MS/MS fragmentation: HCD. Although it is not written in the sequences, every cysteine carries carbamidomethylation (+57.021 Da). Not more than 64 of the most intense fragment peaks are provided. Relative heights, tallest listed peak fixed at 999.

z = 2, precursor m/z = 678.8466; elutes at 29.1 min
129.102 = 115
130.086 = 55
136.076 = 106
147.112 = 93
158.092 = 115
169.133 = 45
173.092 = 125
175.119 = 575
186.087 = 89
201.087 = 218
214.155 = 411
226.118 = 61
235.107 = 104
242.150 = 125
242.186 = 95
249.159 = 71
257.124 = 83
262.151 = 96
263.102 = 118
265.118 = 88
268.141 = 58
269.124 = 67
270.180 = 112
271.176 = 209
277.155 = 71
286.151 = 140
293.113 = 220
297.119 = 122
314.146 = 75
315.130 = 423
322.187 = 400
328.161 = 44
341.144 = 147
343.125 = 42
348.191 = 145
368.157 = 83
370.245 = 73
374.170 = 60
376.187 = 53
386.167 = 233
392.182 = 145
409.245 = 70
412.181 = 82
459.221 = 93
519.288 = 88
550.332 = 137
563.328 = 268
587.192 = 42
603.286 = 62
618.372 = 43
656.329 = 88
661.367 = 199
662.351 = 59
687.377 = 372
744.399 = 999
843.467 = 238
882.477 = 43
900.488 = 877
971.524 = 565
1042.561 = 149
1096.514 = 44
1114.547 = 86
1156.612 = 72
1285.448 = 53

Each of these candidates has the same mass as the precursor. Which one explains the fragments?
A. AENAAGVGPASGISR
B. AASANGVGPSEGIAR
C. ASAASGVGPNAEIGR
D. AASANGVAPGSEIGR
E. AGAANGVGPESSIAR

Pick A, AENAAGVGPASGISR.

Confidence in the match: 0.99
Fragment ions: 175.12 (y(1)); 262.15 (y(2)); 519.29 (y(5)); 687.38 (y(7)); 744.40 (y(8)); 843.47 (y(9)); 900.49 (y(10)); 971.52 (y(11)); 1042.56 (y(12)); 1156.61 (y(13)); 201.09 (b(2)); 315.13 (b(3)); 386.17 (b(4)); 158.09 (y(1)-NH3); 882.48 (y(10)-H2O); 297.12 (b(3)-H2O); 368.16 (b(4)-H2O); 173.09 (a(2)); 186.09 (int(NA)); 226.12 (int(GPA)); 257.12 (int(NAA)); 314.15 (int(NAAG))